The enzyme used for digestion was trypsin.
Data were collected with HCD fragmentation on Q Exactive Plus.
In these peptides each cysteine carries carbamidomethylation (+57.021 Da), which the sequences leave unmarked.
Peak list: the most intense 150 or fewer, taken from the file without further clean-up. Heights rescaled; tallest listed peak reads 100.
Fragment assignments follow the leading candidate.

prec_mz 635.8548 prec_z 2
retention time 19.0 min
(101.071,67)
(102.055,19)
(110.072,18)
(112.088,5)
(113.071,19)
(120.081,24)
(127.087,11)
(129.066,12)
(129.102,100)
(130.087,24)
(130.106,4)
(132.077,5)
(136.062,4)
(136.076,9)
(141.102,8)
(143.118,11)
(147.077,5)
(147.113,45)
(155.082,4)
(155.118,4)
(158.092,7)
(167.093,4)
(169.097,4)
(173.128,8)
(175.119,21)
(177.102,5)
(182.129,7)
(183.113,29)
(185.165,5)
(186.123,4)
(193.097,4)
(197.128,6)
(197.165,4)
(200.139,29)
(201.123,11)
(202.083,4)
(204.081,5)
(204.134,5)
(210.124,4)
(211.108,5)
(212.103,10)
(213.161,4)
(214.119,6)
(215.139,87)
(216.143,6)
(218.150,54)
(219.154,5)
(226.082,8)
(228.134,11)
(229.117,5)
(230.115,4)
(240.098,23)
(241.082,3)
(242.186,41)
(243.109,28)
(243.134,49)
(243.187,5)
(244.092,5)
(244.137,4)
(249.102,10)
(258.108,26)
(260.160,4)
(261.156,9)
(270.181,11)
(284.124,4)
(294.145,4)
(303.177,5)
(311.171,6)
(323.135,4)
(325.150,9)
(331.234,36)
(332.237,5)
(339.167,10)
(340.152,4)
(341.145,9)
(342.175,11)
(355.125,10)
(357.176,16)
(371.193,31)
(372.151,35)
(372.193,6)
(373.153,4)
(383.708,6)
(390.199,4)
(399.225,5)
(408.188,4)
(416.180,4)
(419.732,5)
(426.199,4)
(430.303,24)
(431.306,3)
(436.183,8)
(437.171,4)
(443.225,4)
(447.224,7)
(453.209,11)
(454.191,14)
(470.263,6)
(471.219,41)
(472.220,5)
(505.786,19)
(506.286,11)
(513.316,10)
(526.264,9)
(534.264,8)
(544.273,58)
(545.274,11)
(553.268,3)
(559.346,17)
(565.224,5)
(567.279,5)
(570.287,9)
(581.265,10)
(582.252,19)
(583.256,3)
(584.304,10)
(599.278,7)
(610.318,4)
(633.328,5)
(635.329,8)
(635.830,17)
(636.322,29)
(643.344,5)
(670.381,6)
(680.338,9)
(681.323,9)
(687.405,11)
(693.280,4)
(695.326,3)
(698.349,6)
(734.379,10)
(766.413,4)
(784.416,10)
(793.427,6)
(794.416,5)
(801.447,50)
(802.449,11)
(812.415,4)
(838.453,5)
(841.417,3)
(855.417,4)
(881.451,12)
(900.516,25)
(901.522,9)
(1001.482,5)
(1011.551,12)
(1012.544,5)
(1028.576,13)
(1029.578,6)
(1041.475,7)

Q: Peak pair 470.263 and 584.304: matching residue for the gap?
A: Subtraction gives 114.041, which matches the residue mass of asparagine (N) (114.043).

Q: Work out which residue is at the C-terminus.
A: It is lysine (K).

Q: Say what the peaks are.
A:
147.113,y(1)
218.150,y(2)
331.234,y(3)
430.303,y(4)
559.346,y(5)
687.405,y(6)
801.447,y(7)
900.516,y(8)
1028.576,y(9)
243.134,b(2)
371.193,b(3)
470.263,b(4)
584.304,b(5)
129.102,y(1)-18
130.087,y(1)-17
200.139,y(2)-18
201.123,y(2)-17
670.381,y(6)-17
784.416,y(7)-17
1011.551,y(9)-17
505.786,y(9)-18^2+
567.279,b(5)-17
215.139,a(2)
339.167,internal EQV-18
342.175,internal QVN
357.176,internal EQV
372.151,internal NQE
471.219,internal EQVN
101.071,imm. Q
102.055,imm. E
130.106,y(1)-18 isotope
216.143,a(2) isotope
219.154,y(2) isotope
244.137,b(2) isotope
332.237,y(3) isotope
372.193,b(3) isotope
373.153,internal NQE isotope
431.306,y(4) isotope
472.220,internal EQVN isotope
506.286,y(9)-18^2+ isotope
802.449,y(7) isotope
901.522,y(8) isotope
1029.578,y(9) isotope

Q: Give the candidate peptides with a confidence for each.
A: LEQVNQEVIAK (confident)

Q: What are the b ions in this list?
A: b2, b3, b4 and b5.

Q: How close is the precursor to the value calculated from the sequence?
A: Calculated m/z: 635.8537; error: +1.7 ppm.

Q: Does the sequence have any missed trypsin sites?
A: There are none.